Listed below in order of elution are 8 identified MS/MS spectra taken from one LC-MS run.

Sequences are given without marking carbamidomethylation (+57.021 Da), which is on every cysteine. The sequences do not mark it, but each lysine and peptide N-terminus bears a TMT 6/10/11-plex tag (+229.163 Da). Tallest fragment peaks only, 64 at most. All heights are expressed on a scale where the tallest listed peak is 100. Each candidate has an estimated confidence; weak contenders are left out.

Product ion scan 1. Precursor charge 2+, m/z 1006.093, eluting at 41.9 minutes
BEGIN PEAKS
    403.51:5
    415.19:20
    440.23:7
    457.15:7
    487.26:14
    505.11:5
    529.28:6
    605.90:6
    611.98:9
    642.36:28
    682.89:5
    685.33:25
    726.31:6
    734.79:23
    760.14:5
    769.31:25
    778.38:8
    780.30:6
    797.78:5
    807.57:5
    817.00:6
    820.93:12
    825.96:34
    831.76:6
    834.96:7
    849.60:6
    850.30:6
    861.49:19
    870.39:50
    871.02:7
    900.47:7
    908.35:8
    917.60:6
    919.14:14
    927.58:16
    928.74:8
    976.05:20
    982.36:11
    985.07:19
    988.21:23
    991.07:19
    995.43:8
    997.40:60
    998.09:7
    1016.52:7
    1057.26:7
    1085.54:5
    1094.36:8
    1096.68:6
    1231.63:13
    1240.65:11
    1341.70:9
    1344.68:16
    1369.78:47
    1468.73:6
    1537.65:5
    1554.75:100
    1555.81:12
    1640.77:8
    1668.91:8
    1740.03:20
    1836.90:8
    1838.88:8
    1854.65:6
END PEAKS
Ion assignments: 1554.75 (y14), 997.40 (parent-H2O 2+), 870.39 (b14 2+), 1369.78 (b10), 825.96 (b13-H2O 2+), 642.36 (y6), 685.33 (b10 2+), 1740.03 (b14), 861.49 (b14-H2O 2+), 1344.68 (y12), 919.14 (b15 2+), 1231.63 (y11), 1240.65 (b9), 611.98 (b9-H2O 2+), 778.38 (b12 2+ or y14 2+), 1668.91 (b13), 995.43 (y9), 1836.90 (b15), 908.35 (y8), 834.96 (b13 2+), 457.15 (b2), 900.47 (b6-NH3), 440.23 (b2-NH3), 1016.52 (b7), 1468.73 (b11), 917.60 (b6), 1085.54 (b8-H2O)
ID: ARPILHVSHEVSIAPR [99%]
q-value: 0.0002

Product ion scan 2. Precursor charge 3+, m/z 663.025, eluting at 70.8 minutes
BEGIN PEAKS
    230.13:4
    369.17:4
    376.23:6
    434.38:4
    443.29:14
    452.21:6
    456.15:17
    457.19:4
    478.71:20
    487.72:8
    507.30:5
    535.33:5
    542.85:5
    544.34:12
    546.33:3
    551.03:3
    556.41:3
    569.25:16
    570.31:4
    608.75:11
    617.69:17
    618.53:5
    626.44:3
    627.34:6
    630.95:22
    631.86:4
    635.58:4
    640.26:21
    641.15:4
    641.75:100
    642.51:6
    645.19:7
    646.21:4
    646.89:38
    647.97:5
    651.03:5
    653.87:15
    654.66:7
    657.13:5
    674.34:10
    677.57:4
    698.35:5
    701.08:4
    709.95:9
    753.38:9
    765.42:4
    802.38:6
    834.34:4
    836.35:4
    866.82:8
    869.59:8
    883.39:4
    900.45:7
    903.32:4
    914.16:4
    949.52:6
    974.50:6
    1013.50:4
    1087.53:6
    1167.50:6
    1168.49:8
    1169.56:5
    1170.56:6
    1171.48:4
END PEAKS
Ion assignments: 640.26 (y6), 478.71 (b8-H2O 2+), 456.15 (y4), 617.69 (b10 2+), 569.25 (y5), 544.34 (b9 2+), 608.75 (b10-H2O 2+), 674.34 (b5), 709.95 (b12 2+), 753.38 (y7), 487.72 (b8 2+), 900.45 (y8), 802.38 (b6), 974.50 (b8), 1087.53 (b9), 507.30 (y9 2+), 542.85 (y10 2+), 1013.50 (y9), 883.39 (y8-NH3), 570.31 (y5 M+1), 369.17 (y3), 457.19 (y4 M+1), 641.15 (y6 M+1)
ID: ASQTGQTALM(+15.99)LAISHGR [99%]
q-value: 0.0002

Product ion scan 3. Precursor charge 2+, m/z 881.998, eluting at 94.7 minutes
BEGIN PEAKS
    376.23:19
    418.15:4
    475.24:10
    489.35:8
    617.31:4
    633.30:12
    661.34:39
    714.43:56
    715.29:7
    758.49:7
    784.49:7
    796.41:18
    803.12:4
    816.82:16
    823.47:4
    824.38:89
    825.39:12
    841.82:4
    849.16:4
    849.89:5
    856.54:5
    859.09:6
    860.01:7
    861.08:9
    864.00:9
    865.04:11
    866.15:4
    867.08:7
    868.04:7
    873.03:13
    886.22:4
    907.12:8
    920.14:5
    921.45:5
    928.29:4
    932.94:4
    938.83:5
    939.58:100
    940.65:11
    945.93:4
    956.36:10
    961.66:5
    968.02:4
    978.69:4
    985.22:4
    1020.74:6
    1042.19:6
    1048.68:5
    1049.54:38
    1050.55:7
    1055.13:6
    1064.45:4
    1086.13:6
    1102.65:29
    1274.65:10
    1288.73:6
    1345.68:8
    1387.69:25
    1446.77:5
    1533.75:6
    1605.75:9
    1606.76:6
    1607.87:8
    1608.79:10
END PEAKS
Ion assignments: 939.58 (y6), 824.38 (b5), 714.43 (y4), 661.34 (b4), 1049.54 (b7), 1102.65 (y7), 1387.69 (b10), 376.23 (y1), 796.41 (a5), 873.03 (parent-H2O 2+), 633.30 (a4), 825.39 (b5 M+1), 940.65 (y6 M+1), 475.24 (b3), 1274.65 (b9), 1345.68 (y9), 489.35 (y2), 1050.55 (b7 M+1), 715.29 (y4 M+1), 1288.73 (y8), 1446.77 (y10), 921.45 (b6), 617.31 (y3), 418.15 (b2)
ID: STGWYPQPQIK [99%]
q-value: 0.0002

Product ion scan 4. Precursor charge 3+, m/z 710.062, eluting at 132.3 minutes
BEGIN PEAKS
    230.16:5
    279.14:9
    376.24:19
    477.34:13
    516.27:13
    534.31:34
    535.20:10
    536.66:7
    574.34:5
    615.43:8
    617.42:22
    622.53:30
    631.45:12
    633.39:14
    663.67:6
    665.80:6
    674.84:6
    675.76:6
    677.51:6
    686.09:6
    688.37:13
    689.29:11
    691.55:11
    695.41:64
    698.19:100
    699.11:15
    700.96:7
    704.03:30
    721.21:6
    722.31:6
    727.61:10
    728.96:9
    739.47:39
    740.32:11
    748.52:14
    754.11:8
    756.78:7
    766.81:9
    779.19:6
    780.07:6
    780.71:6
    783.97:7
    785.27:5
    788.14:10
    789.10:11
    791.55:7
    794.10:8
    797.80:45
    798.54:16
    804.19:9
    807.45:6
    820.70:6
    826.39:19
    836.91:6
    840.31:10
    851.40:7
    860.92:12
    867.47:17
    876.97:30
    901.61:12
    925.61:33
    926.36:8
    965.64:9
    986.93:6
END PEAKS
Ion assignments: 797.80 (b13 2+), 739.47 (b12-H2O 2+), 534.31 (y3), 876.97 (b15 2+), 622.53 (b10-H2O 2+), 704.03 (parent-H2O 3+), 376.24 (y1), 826.39 (b14 2+), 867.47 (y6), 633.39 (y4), 748.52 (b12 2+), 516.27 (y3-H2O), 477.34 (y2), 901.61 (b6), 631.45 (b10 2+), 789.10 (b13-H2O 2+), 535.20 (y3 M+1), 615.43 (y4-H2O), 794.10 (y13 2+), 665.80 (b11-H2O 2+), 674.84 (b11 2+)
ID: NVVFVLDSSASM(+15.99)VGTK [99%]
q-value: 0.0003

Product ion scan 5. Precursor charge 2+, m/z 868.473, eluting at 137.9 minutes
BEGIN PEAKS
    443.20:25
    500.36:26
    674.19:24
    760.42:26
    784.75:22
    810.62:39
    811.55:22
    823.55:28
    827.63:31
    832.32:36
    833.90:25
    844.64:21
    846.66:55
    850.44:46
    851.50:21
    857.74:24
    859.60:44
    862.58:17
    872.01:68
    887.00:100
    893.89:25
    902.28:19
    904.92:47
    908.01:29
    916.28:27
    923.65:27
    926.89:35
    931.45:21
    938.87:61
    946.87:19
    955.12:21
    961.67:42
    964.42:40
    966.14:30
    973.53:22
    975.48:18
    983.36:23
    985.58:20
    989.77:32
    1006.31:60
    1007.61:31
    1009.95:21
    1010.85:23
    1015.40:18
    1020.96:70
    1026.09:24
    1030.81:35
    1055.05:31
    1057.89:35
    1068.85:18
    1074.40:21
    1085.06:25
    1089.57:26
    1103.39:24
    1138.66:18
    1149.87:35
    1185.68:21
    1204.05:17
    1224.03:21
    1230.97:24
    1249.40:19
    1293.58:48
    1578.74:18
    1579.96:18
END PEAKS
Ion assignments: 1293.58 (y10), 904.92 (y5), 859.60 (parent-H2O 2+), 961.67 (y6), 1149.87 (y8), 500.36 (b3), 443.20 (b2)
ID: NVGSSTGEKNER [98%]
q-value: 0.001

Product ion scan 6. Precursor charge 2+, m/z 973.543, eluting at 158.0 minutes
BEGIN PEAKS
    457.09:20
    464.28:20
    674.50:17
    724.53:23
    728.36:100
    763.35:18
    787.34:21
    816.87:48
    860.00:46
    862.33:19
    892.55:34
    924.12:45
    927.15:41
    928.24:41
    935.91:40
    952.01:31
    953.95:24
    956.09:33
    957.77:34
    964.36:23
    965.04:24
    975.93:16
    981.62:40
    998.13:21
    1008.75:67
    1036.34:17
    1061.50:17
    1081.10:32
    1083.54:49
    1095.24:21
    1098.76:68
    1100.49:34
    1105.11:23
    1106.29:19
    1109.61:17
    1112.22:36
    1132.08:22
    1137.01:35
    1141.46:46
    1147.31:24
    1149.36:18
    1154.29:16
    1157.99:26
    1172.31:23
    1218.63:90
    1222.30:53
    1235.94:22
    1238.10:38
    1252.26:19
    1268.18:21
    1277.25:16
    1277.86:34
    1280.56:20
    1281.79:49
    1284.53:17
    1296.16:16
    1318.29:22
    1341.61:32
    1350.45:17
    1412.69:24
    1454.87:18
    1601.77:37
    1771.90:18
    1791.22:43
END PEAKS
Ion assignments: 728.36 (y6), 1218.63 (b9), 1141.46 (y10), 1601.77 (y14), 1341.61 (y12), 1412.69 (b11), 964.36 (parent-H2O 2+), 787.34 (b5-H2O), 464.28 (a2), 862.33 (b6), 1454.87 (y13), 763.35 (b12 2+), 1771.90 (b14)
ID: DFISLGLQDGHLVFR [99%]
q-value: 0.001

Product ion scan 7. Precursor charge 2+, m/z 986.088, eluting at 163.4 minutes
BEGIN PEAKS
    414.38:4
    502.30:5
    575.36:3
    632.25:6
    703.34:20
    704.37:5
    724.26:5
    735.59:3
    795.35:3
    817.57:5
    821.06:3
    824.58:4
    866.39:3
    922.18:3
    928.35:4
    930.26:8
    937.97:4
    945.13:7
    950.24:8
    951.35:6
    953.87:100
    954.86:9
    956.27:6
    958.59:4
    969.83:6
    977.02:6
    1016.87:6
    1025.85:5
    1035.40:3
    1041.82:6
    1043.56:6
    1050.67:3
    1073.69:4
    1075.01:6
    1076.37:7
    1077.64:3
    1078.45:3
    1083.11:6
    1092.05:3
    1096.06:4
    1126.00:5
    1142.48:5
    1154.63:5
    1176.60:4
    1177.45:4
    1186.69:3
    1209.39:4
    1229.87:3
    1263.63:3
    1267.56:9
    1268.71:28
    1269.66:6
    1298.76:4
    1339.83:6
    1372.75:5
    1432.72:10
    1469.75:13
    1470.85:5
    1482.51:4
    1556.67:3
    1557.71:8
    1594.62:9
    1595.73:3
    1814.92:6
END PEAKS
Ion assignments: 1268.71 (y10), 703.34 (b5), 1267.56 (b11), 930.26 (y6), 1557.71 (y13), 1339.83 (y11), 1269.66 (y10 M+1), 977.02 (parent-H2O 2+), 632.25 (b4), 1043.56 (y7), 817.57 (y5), 928.35 (b8), 414.38 (b2), 575.36 (y3)
ID: IASMAPGALLLEAQK [99%]
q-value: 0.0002

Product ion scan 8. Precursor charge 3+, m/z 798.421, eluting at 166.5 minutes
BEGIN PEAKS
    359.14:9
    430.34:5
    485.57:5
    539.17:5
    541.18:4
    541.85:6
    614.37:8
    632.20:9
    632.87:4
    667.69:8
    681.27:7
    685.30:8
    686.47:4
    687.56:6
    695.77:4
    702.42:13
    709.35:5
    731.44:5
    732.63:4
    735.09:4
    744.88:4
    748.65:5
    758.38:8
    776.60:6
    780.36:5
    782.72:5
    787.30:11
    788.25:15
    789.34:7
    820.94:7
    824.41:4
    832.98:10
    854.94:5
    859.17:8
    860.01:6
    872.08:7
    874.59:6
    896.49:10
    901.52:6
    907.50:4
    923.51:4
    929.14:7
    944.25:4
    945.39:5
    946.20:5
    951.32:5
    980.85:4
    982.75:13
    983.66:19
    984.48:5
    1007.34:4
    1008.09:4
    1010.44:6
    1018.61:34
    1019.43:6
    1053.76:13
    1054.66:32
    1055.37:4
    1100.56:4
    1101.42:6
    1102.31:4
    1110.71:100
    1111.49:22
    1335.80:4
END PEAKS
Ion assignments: 982.75 (b17 2+), 1053.76 (b19 2+), 787.30 (y8), 632.20 (b10 2+), 359.14 (y3), 685.30 (b5), 614.37 (b4), 430.34 (y4), 854.94 (y16 2+), 686.47 (b5 M+1)
ID: LATVAPMSVYACLGNDAAAIR [90%]
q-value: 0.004

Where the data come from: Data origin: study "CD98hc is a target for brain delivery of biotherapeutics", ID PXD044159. The biological material was derived from Homo sapiens. Protein cleavage by trypsin. Acquired on Orbitrap Fusion with CID. Fragment m/z values are accurate only to about 0.5.